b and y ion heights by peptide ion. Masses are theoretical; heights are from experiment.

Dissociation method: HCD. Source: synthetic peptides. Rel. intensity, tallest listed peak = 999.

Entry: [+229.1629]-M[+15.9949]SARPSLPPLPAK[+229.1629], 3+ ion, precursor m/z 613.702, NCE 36
272.686, 210 <y3^2+> / 329.228, 10 <y4^2+> / 346.192, 30 <b4^2+> / 376.276, 270 <y1> /
377.206, 20 <b1> / 377.755, 10 <y5^2+> / 426.281, 519 <y6^2+> / 438.234, 40 <b6^2+> /
447.313, 130 <y2> / 494.776, 50 <b7^2+> / 535.275, 20 <b3> / 543.302, 110 <b8^2+> /
544.366, 999 <y3> / 591.829, 70 <b9^2+> / 648.371, 80 <b10^2+> / 652.916, 20 <y10^2+> /
657.450, 120 <y4> / 688.435, 320 <y11^2+> / 691.376, 10 <b4> / 731.951, 220 <y12^2+> /
754.502, 240 <y5> / 851.555, 370 <y6> / 988.545, 50 <b7> / 1148.724, 60 <y9> /
1295.734, 30 <b10> / 1463.824, 20 <b12>

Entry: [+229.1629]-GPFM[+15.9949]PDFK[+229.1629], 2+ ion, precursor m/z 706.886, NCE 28
287.192, 300 <b1> / 376.276, 100 <y1> / 523.344, 999 <y2> / 531.313, 100 <b3> /
563.794, 100 <y7^2+> / 678.348, 300 <b4> / 735.424, 500 <y4> / 890.428, 300 <b6>

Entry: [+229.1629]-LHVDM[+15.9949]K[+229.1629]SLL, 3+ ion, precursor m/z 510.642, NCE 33
132.102, 34 <y1> / 240.660, 305 <b2^2+> / 245.186, 68 <y2> / 290.194, 119 <b3^2+> /
343.254, 152 <b1> / 347.708, 847 <b4^2+> / 421.226, 271 <b5^2+> / 480.313, 999 <b2> /
579.382, 102 <b3> / 594.336, 17 <y8^2+> / 599.855, 119 <b6^2+> / 643.371, 136 <b7^2+> /
689.476, 119 <y4> / 694.409, 85 <b4> / 699.913, 34 <b8^2+> / 836.511, 68 <y5> /
951.538, 102 <y6>

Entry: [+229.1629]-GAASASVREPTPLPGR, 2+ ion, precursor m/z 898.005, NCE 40
175.119, 999 <y1> / 287.192, 270 <b1> / 329.193, 440 <y3> / 358.229, 270 <b2> /
429.266, 260 <b3> / 465.272, 100 <b8^2+> / 516.298, 320 <b4> / 529.793, 130 <b9^2+> /
539.330, 140 <y5> / 587.335, 260 <b5> / 604.841, 80 <y11^2+> / 628.843, 120 <b11^2+> /
640.359, 100 <y12^2+> / 674.367, 340 <b6> / 733.912, 190 <b13^2+> / 737.430, 549 <y7> /
773.435, 240 <b7> / 810.949, 140 <b15^2+> / 866.473, 140 <y8> / 929.537, 160 <b8> /
1058.579, 120 <b9>

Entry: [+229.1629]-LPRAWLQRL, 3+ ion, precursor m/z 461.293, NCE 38
132.102, 148 <y1> / 288.203, 37 <y2> / 298.708, 370 <b3^2+> / 334.226, 55 <b4^2+> /
343.254, 999 <b1> / 416.262, 555 <y3> / 427.266, 333 <b5^2+> / 483.808, 370 <b6^2+> /
520.312, 296 <y8^2+> / 529.346, 574 <y4> / 547.837, 426 <b7^2+> / 715.425, 259 <y5> /
786.462, 240 <y6>

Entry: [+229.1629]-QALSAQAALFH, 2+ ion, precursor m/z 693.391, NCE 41
156.077, 999 <y1> / 303.145, 200 <y2> / 358.229, 150 <b1> / 416.229, 20 <y3> /
429.266, 170 <b2> / 542.350, 170 <b3> / 629.382, 160 <b4> / 700.419, 110 <b5> /
828.478, 140 <b6> / 899.515, 120 <b7> / 970.552, 90 <b8> / 1083.636, 20 <b9>

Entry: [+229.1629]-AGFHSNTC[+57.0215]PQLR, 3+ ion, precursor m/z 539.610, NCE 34
120.081, 60 <immonium F> / 175.119, 529 <y1> / 257.161, 50 <y4^2+> / 288.203, 70 <y2> /
301.207, 70 <b1> / 321.682, 240 <b4^2+> / 358.229, 360 <b2> / 365.198, 150 <b5^2+> /
416.262, 40 <y3> / 422.219, 60 <b6^2+> / 472.743, 50 <b7^2+> / 505.297, 999 <b3> /
513.314, 470 <y4> / 556.767, 20 <y9^2+> / 642.356, 160 <b4> / 673.345, 220 <y5> /
729.388, 90 <b5> / 774.393, 210 <y6> / 888.436, 190 <y7> / 975.468, 260 <y8> /
1112.527, 20 <y9>

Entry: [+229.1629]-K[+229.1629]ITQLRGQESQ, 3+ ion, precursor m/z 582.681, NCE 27
147.076, 999 <y1> / 234.108, 662 <y2> / 294.218, 387 <b1^2+> / 350.760, 474 <b2^2+> /
401.284, 362 <b3^2+> / 465.313, 287 <b4^2+> / 521.855, 200 <b5^2+> / 599.905, 275 <b6^2+> /
628.416, 112 <b7^2+> / 692.445, 175 <b8^2+> / 756.967, 387 <b9^2+> / 800.483, 650 <b10^2+> /
817.416, 100 <y7> / 945.475, 112 <y8> / 1046.522, 112 <y9>

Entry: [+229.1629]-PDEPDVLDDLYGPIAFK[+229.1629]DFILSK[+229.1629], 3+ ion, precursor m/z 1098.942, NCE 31
376.276, 300 <y1> / 442.250, 899 <b2> / 463.308, 300 <y2> / 571.292, 799 <b3> /
576.392, 300 <y3> / 654.918, 100 <y7^2+> / 689.476, 100 <y4> / 728.452, 300 <y8^2+> /
763.971, 300 <y9^2+> / 783.372, 599 <b5> / 836.544, 400 <y5> / 869.039, 500 <y11^2+> /
882.441, 200 <b6> / 897.550, 699 <y12^2+> / 951.571, 300 <y6> / 979.082, 400 <y13^2+> /
995.525, 100 <b7> / 1035.624, 999 <y14^2+> / 1110.552, 400 <b8> / 1150.651, 200 <y16^2+> /
1172.627, 400 <b17^2+> / 1207.193, 200 <y17^2+> / 1225.579, 699 <b9> / 1230.141, 599 <b18^2+> /
1256.727, 599 <y18^2+> / 1303.675, 200 <b19^2+> / 1308.829, 200 <y7> / 1338.663, 200 <b10> /
1360.217, 300 <b20^2+> / 1362.767, 899 <y20^2+> / 1416.759, 200 <b21^2+> / 1427.288, 400 <y21^2+> /
1455.898, 200 <y8> / 1501.726, 300 <b11> / 1526.935, 200 <y9> / 1558.747, 200 <b12> /
1794.093, 100 <y12>

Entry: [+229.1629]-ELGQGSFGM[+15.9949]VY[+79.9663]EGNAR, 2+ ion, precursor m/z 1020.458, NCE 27
175.119, 240 <y1> / 246.156, 110 <y2> / 359.213, 470 <b1> / 360.199, 50 <y3> /
417.220, 400 <y4> / 472.297, 370 <b2> / 529.318, 160 <b3> / 546.263, 90 <y5> /
657.377, 310 <b4> / 714.398, 160 <b5> / 789.293, 160 <y6> / 801.430, 160 <b6> /
841.356, 30 <y15^2+> / 888.361, 100 <y7> / 948.499, 999 <b7> / 1035.396, 30 <y8> /
1092.418, 130 <y9> / 1152.556, 70 <b9> / 1239.486, 60 <y10> / 1251.624, 80 <b10> /
1326.518, 50 <y11> / 1383.540, 90 <y12> / 1568.620, 90 <y14> / 1623.696, 80 <b12> /
1681.704, 70 <y15> / 1865.798, 30 <b15>

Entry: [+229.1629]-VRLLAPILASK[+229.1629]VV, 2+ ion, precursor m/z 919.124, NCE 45
329.239, 971 <b1> / 485.340, 999 <b2> / 496.845, 139 <b7^2+> / 574.413, 222 <y3> /
588.905, 111 <b9^2+> / 598.424, 278 <b3> / 661.445, 389 <y4> / 711.508, 305 <b4> /
732.482, 278 <y5> / 782.545, 222 <b5> / 845.566, 139 <y6> / 992.682, 194 <b7> /
1055.703, 194 <y8> / 1105.766, 111 <b8> / 1263.835, 139 <b10>

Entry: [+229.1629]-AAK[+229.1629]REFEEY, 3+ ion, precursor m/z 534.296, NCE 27
182.081, 999 <y1> / 311.124, 125 <y2> / 365.255, 208 <b3^2+> / 443.305, 167 <b4^2+> /
507.827, 167 <b5^2+> / 645.882, 333 <b7^2+> / 650.840, 250 <y8^2+> / 710.403, 750 <b8^2+>